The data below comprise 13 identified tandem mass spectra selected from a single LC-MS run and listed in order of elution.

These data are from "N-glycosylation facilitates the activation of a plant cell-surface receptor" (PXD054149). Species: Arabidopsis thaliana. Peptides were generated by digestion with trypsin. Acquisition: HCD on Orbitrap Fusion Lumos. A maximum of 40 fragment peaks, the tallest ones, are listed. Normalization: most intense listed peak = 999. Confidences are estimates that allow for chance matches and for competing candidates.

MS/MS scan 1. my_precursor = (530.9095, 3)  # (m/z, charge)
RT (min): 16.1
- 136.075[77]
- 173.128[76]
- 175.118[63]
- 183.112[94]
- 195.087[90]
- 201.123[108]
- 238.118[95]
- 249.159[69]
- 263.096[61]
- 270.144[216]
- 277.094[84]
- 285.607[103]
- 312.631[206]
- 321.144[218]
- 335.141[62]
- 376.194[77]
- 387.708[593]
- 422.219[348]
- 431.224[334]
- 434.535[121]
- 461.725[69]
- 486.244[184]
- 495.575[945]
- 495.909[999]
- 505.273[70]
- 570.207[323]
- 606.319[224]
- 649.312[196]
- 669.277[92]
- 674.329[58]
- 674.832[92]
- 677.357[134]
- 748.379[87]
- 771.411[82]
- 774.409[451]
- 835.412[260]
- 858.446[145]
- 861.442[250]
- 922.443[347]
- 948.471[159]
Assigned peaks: {"649.312": "y5", "748.379": "y6", "835.412": "y7", "922.443": "y8", "461.725": "y8^2", "195.087": "b2", "570.207": "b5", "285.607": "b5^2", "669.277": "b6", "335.141": "b6^2", "201.123": "y2-NH3", "771.411": "y7-CH4SO", "858.446": "y8-CH4SO", "277.094": "b5-NH3^2"}
Rank 1: GHM(+15.99)NNVSSVM(+15.99)FHAK
Match confidence: 90%
Modifications: oxidation on M3 and oxidation on M10 | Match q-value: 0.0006 | Measured neutral mass: 1589.707 Da | Residues the ladder does not order: G1-H2, M3-N5, M10-K14

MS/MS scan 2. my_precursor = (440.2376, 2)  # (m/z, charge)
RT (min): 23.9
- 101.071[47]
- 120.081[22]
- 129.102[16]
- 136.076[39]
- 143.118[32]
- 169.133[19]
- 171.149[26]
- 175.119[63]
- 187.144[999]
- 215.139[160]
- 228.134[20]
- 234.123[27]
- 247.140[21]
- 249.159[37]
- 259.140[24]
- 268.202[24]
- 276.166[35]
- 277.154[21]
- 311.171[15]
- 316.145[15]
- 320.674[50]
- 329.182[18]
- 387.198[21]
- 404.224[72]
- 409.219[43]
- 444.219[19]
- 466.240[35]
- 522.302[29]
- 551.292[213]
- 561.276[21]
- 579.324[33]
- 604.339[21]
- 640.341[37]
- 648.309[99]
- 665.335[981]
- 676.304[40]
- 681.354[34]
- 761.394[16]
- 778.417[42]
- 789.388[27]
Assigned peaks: {"175.119": "y1", "276.166": "y2", "404.224": "y3", "551.292": "y4", "665.335": "y5", "778.417": "y6", "215.139": "b2", "329.182": "b3", "259.140": "y2-NH3", "387.198": "y3-NH3", "648.309": "y5-NH3", "761.394": "y6-NH3", "311.171": "b3-H2O", "187.144": "a2", "228.134": "LN internal", "101.071": "imm Q", "120.081": "imm F"}
Rank 1: TLNFQTR
Match confidence: 99%
Modifications: none | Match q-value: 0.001 | Measured neutral mass: 878.461 Da | Residues the ladder does not order: none

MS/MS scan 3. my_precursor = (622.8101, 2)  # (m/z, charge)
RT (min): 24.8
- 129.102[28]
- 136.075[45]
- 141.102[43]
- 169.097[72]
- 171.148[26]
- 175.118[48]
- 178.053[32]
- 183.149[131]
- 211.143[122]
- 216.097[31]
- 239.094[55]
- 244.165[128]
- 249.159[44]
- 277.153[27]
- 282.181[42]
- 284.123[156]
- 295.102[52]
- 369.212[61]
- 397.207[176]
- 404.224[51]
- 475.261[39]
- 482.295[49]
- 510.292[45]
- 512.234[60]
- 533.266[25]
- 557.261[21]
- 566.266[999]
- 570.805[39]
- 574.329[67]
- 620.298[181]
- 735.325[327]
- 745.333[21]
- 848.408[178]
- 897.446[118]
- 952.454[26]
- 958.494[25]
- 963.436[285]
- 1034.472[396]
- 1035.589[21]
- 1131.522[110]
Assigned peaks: {"175.118": "y1", "404.224": "y3", "533.266": "y4", "620.298": "y5", "735.325": "y6", "848.408": "y7", "963.436": "y8", "1034.472": "y9", "1131.522": "y10", "566.266": "y10^2", "211.143": "b2", "282.181": "b3", "397.207": "b4", "510.292": "b5", "557.261": "y10-H2O^2", "183.149": "a2", "369.212": "a4", "482.295": "a5", "141.102": "PA-CO internal", "169.097": "PA internal", "284.123": "PAD internal", "512.234": "PADID internal"}
Rank 1: LPADIDSETQR
Match confidence: 99%
Modifications: none | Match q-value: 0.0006 | Measured neutral mass: 1243.606 Da | Residues the ladder does not order: T9-Q10

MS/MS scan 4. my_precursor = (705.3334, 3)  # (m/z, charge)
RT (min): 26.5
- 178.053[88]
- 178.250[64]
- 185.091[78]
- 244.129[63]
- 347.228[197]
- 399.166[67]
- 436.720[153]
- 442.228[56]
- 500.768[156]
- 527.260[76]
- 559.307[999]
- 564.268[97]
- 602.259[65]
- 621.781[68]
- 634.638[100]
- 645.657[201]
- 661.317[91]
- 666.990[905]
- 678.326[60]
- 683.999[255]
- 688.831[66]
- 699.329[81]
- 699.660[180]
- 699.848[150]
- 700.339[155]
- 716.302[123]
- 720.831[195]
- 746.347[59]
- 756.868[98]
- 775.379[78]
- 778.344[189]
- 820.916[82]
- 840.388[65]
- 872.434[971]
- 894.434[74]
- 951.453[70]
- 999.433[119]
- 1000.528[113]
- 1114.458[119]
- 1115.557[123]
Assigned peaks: {"347.228": "y3", "559.307": "y5", "775.379": "y7", "872.434": "y8", "436.720": "y8^2", "1000.528": "y9", "500.768": "y9^2", "1115.557": "y10", "699.848": "y12^2", "756.868": "y13^2", "820.916": "y14^2", "894.434": "y15^2", "951.453": "y16^2", "634.638": "y16^3", "666.990": "y17^3", "602.259": "b5", "716.302": "b6", "999.433": "b8", "1114.458": "b9", "621.781": "b10^2", "720.831": "b12^2", "778.344": "b13^2", "185.091": "a2", "683.999": "parent-CH4SO^3", "699.329": "parent-H2O^3", "699.660": "parent-NH3^3", "244.129": "DK internal", "399.166": "PWD internal", "442.228": "DKPT internal", "527.260": "PWDK internal"}
Rank 1: DPNM(+15.99)KNPWDKPTDPDSIK
Match confidence: 99%
Modifications: oxidation on M4 | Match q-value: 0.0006 | Protein match: NAD(P)H-quinone oxidoreductase subunit L, chloroplastic (ndhL, Q9CAC5) | Measured neutral mass: 2112.978 Da | Residues the ladder does not order: P7-W8, P14-D15, S16-K18

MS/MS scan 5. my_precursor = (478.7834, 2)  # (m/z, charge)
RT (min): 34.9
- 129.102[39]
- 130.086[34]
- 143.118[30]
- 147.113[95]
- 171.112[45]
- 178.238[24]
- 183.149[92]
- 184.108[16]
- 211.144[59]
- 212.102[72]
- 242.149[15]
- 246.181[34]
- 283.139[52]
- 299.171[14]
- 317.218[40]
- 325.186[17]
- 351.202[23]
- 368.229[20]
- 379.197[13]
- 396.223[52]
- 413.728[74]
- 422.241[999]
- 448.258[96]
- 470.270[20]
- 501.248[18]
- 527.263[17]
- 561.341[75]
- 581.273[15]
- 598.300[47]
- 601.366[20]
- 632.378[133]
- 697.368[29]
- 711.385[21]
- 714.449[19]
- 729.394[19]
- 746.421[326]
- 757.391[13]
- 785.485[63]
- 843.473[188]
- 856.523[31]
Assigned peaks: {"147.113": "y1", "246.181": "y2", "317.218": "y3", "448.258": "y4", "561.341": "y5", "632.378": "y6", "746.421": "y7", "843.473": "y8", "422.241": "y8^2", "211.144": "b2", "325.186": "b3", "396.223": "b4", "711.385": "b7", "129.102": "y1-H2O", "130.086": "y1-NH3", "729.394": "y7-NH3", "413.728": "y8-NH3^2", "379.197": "b4-NH3", "183.149": "a2", "368.229": "a4", "470.270": "parent-NH3^2", "184.108": "PN-CO internal", "212.102": "PN internal", "283.139": "PNA internal", "299.171": "NAI internal", "527.263": "PNAIM internal", "598.300": "PNAIMA internal"}
Rank 1: LPNAIMAVK
Match confidence: 99%
Modifications: none | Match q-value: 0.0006 | Measured neutral mass: 955.552 Da | Residues the ladder does not order: none
Probably co-isolated: VAALQNLVK, charge 2, m/z 478.30; its peaks: b2 171.112, b3 242.149, y5 601.366, y6 714.449, y7 785.485, y8 856.523

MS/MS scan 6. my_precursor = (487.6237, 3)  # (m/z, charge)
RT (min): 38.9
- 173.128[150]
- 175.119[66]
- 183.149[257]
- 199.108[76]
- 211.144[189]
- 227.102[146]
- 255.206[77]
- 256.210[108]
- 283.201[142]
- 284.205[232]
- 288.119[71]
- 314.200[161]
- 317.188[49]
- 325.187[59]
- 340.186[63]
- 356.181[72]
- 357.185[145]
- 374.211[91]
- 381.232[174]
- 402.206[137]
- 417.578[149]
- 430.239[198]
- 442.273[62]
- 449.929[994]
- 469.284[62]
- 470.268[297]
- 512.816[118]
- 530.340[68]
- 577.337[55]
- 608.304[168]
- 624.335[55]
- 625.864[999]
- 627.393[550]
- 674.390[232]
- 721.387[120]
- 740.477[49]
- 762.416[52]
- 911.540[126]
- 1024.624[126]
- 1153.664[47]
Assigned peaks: {"175.119": "y1", "530.340": "y4", "627.393": "y5", "314.200": "y5^2", "740.477": "y6", "911.540": "y8", "1024.624": "y9", "512.816": "y9^2", "1153.664": "y10", "577.337": "y10^2", "625.864": "y11^2", "417.578": "y11^3", "674.390": "y12^2", "449.929": "y12^3", "211.144": "b2", "721.387": "b7", "183.149": "a2", "199.108": "PE-CO internal", "227.102": "PE internal", "325.187": "NLP internal", "340.186": "PEL internal", "608.304": "PPELGN internal", "624.335": "PELGNL internal"}
Rank 1: IPPELGNLPNLKR
Match confidence: 99%
Modifications: none | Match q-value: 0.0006 | Measured neutral mass: 1459.849 Da | Residues the ladder does not order: G6-N7, N10-K12

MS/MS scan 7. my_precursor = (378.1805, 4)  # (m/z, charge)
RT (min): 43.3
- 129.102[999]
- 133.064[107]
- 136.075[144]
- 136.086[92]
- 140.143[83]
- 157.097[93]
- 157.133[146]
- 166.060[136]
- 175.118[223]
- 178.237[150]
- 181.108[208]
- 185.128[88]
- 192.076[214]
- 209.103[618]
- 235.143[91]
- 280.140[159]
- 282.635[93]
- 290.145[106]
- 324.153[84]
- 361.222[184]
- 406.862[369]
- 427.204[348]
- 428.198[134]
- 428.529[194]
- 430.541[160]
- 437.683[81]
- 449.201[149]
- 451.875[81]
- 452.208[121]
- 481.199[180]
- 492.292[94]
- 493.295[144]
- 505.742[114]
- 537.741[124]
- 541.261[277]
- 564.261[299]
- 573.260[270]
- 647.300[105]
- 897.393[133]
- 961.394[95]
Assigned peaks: {"175.118": "y1", "290.145": "y2", "427.204": "y3", "564.261": "y4", "282.635": "y4^2", "437.683": "y6^2", "961.394": "y7", "481.199": "y7^2", "537.741": "y8^2", "573.260": "y9^2", "428.198": "y10^3", "451.875": "y11^3", "157.097": "b2", "647.300": "y5-CH4SO", "897.393": "y7-CH4SO", "449.201": "y7-CH4SO^2", "505.742": "y8-CH4SO^2", "541.261": "y9-CH4SO^2", "129.102": "a2", "157.133": "AL-CO internal", "181.108": "AH-CO internal", "185.128": "AL internal", "209.103": "AH internal", "280.140": "AHA internal", "136.075": "imm Y", "428.529": "y10^3 M+1", "452.208": "y11^3 M+1"}
Rank 1: GVAHALSYM(+15.99)HHDR
Match confidence: 99%
Modifications: oxidation on M9 | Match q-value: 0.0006 | Measured neutral mass: 1508.693 Da | Residues the ladder does not order: G1-V2, Y8-M9

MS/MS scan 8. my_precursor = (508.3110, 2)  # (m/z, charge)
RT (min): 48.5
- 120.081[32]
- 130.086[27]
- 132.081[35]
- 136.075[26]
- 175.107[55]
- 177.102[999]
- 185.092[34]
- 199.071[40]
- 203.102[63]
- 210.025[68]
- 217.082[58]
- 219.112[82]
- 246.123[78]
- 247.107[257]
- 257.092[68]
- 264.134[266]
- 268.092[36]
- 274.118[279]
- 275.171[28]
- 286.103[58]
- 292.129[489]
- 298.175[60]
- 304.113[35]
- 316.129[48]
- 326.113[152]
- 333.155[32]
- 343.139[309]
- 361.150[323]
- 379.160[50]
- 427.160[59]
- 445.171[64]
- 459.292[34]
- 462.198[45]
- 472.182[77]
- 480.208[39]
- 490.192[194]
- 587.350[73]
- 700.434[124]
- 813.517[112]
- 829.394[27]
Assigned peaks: {"275.171": "y3", "459.292": "y5", "587.350": "y6", "700.434": "y7", "813.517": "y8", "203.102": "b2", "130.086": "y1-NH3", "185.092": "b2-H2O", "298.175": "b3-H2O", "175.107": "a2"}
Rank 1: TTLLQALAGK
Match confidence: 90%
Modifications: none | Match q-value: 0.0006 | Measured neutral mass: 1014.607 Da | Residues the ladder does not order: A6-L7, A8-K10

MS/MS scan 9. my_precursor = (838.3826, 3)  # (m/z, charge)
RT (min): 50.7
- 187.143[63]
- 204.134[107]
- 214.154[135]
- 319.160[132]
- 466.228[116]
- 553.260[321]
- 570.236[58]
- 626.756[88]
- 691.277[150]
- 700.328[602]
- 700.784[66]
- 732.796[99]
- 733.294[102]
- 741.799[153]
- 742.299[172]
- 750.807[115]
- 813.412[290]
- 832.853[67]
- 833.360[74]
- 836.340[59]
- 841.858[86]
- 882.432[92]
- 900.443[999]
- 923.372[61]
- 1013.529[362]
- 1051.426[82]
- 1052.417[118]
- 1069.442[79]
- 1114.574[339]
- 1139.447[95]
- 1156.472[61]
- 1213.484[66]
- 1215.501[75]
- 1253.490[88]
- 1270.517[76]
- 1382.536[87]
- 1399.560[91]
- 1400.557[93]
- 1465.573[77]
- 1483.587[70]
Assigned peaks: {"204.134": "y2", "319.160": "y3", "466.228": "y4", "553.260": "y5", "700.328": "y6", "813.412": "y7", "900.443": "y8", "1013.529": "y9", "1114.574": "y10", "1069.442": "b9", "1156.472": "b10", "1213.484": "b11", "1270.517": "b12", "1399.560": "b13", "750.807": "b14^2", "882.432": "y8-H2O", "836.340": "b7-NH3", "923.372": "b8-NH3", "1051.426": "b9-H2O", "1052.417": "b9-NH3", "1139.447": "b10-NH3", "1253.490": "b12-NH3", "626.756": "b12-H2O^2", "1382.536": "b13-NH3", "691.277": "b13-H2O^2", "1483.587": "b14-NH3", "741.799": "b14-H2O^2", "742.299": "b14-NH3^2", "841.858": "b16-H2O^2", "214.154": "a2", "1400.557": "b13 M+1"}
Rank 1: QIEEHTDSESGGETLSIFSFDGK
Match confidence: 99%
Modifications: none | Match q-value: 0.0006 | Measured neutral mass: 2512.126 Da | Residues the ladder does not order: Q1-E9, G22-K23

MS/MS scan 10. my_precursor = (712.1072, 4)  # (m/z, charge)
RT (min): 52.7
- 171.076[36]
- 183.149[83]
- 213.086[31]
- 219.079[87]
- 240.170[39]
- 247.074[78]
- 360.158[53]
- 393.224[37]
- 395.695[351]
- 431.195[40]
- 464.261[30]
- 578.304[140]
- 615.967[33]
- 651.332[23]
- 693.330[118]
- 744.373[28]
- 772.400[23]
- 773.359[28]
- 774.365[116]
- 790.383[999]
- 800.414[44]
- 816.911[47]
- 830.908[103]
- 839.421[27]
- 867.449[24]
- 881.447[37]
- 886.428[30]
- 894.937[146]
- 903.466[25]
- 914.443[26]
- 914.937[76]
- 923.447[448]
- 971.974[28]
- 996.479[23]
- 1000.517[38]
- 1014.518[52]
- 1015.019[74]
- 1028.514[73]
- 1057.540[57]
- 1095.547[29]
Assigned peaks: {"393.224": "y3", "464.261": "y4", "578.304": "y5", "693.330": "y6", "790.383": "y7", "395.695": "y7^2", "903.466": "y8", "1000.517": "y9", "1057.540": "y10", "247.074": "b2", "360.158": "b3", "431.195": "b4", "881.447": "b8", "996.479": "b9", "1095.547": "b10", "774.365": "b14^2", "830.908": "b15^2", "894.937": "b16^2", "923.447": "b17^2", "615.967": "b17^3", "971.974": "b18^2", "1028.514": "b19^2", "773.359": "y7-NH3", "914.443": "b17-H2O^2", "914.937": "b17-NH3^2", "219.079": "a2", "213.086": "PD internal"}
Rank 1: DMLALTHVDVSHNNLQGPIPDNAAFR
Match confidence: 99%
Modifications: none | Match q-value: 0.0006 | Measured neutral mass: 2844.400 Da | Residues the ladder does not order: D1-M2, L5-V8, S11-N14, A24-R26

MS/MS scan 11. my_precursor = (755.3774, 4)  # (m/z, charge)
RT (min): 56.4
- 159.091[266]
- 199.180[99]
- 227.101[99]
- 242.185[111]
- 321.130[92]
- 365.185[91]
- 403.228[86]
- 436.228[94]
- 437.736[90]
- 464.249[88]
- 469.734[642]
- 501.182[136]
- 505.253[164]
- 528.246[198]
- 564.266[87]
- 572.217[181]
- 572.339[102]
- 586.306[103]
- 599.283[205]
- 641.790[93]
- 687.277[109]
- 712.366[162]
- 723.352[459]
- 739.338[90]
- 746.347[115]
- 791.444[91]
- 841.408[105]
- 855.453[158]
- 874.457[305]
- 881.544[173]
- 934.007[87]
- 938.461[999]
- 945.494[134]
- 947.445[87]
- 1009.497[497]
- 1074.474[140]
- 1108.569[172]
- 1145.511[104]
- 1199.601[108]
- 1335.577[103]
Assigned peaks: {"365.185": "y3", "528.246": "y4", "599.283": "y5", "712.366": "y6", "841.408": "y7", "938.461": "y8", "469.734": "y8^2", "1009.497": "y9", "505.253": "y9^2", "1108.569": "y10", "855.453": "b8", "1199.601": "b11", "464.249": "y4-CH4SO", "874.457": "y8-CH4SO", "437.736": "y8-CH4SO^2", "945.494": "y9-CH4SO", "947.445": "b18-NH3^2", "199.180": "a2", "227.101": "PE internal", "242.185": "LK internal", "159.091": "imm W"}
Rank 1: LLKPDSSNWSAVAGTYGYVAPELAYAM(+15.99)K
Match confidence: 90%
Modifications: oxidation on M27 | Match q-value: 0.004 | Measured neutral mass: 3017.480 Da | Residues the ladder does not order: L1-N8, W9-A11, V12-Y18, A26-K28

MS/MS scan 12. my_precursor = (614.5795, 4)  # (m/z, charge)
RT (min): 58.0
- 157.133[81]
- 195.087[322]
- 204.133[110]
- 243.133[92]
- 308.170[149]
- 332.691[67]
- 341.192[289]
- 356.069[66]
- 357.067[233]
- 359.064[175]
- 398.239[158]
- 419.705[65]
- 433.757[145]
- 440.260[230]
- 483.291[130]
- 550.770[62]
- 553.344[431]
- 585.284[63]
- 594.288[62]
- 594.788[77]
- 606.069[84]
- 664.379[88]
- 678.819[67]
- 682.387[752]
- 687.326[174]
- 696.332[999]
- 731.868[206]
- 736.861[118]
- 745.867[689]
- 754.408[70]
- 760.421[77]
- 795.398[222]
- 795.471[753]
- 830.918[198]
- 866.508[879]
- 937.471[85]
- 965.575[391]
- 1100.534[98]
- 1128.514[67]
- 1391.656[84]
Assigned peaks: {"204.133": "y2", "341.192": "y3", "440.260": "y4", "553.344": "y5", "682.387": "y6", "795.471": "y7", "398.239": "y7^2", "866.508": "y8", "433.757": "y8^2", "965.575": "y9", "483.291": "y9^2", "754.408": "y21^3", "195.087": "b2", "308.170": "b3", "419.705": "b8^2", "937.471": "b9", "1100.534": "b10", "550.770": "b10^2", "594.288": "b11^2", "1391.656": "b13", "696.332": "b13^2", "745.867": "b14^2", "795.398": "b15^2", "830.918": "b16^2", "664.379": "y6-H2O", "332.691": "y6-H2O^2", "585.284": "b11-H2O^2", "687.326": "b13-H2O^2", "736.861": "b14-H2O^2", "243.133": "LE internal", "594.788": "b11^2 M+1"}
Rank 1: GHLTDKADVYSFGVVALEIVHGK
Match confidence: 99%
Modifications: none | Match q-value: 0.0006 | Measured neutral mass: 2454.289 Da | Residues the ladder does not order: G1-H2, T4-D8, F12-G13, G22-K23

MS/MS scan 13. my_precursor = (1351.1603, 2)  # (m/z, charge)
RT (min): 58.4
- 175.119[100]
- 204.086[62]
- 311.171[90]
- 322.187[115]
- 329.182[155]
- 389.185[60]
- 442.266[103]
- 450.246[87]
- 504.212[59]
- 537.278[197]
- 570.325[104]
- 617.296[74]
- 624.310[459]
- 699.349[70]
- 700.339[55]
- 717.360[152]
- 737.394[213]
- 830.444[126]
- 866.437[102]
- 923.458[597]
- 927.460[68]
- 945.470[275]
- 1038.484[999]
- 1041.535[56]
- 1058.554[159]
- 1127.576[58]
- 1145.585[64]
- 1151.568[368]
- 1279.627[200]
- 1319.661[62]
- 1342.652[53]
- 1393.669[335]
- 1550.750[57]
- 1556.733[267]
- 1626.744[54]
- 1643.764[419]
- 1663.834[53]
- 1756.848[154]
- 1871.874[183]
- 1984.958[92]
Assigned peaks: {"175.119": "y1", "322.187": "y2", "450.246": "y3", "537.278": "y4", "624.310": "y5", "737.394": "y6", "866.437": "y7", "923.458": "y8", "1038.484": "y9", "1151.568": "y10", "1279.627": "y11", "1393.669": "y12", "1556.733": "y13", "1643.764": "y14", "1756.848": "y15", "1871.874": "y16", "1984.958": "y17", "329.182": "b3", "442.266": "b4", "570.325": "b5", "717.360": "b6", "830.444": "b7", "945.470": "b8", "1058.554": "b9", "1145.585": "b10", "1550.750": "b13", "1663.834": "b14", "1626.744": "y14-NH3", "311.171": "b3-H2O", "699.349": "b6-H2O", "700.339": "b6-NH3", "927.460": "b8-H2O", "1041.535": "b9-NH3", "1127.576": "b10-H2O", "1342.652": "parent-NH3^2", "389.185": "LQM(+15.99) internal", "504.212": "QM(+15.99)LD internal"}
Rank 1: LSQLQM(+15.99)LDLSYNQLDGEISSQFR
Match confidence: 99%
Modifications: oxidation on M6 | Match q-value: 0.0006 | Measured neutral mass: 2700.306 Da | Residues the ladder does not order: L1-Q3